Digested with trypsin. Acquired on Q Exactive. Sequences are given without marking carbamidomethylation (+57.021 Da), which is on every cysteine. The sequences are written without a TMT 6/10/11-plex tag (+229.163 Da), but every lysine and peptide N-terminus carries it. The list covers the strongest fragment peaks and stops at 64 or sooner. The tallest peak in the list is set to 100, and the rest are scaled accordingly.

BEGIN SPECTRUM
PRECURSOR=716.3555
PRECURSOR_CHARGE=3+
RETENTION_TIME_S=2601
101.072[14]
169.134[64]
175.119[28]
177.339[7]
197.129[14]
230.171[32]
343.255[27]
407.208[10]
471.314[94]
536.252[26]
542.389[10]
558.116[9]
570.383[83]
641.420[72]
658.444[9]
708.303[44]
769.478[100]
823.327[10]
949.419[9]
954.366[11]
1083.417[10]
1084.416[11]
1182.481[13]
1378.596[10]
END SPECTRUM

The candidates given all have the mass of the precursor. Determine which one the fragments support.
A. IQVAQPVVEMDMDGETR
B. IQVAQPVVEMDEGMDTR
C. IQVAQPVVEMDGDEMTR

Option C. The b and y ion matches total 12 for A, 12 for B and 14 for C.

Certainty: confident, 99%
Matched peaks:
Q immonium 101.072
internal PV-CO 169.134
y1 175.119
internal PV 197.129
cleaved tag 230.171
b1 343.255
y3 407.208
b2 471.314
y4 536.252
a3 542.389
b3 570.383
b4 641.420
y6 708.303
b5 769.478
y7 823.327
y8 954.366
y9 1083.417
y9 iso1 1084.416
y10 1182.481
y12 1378.596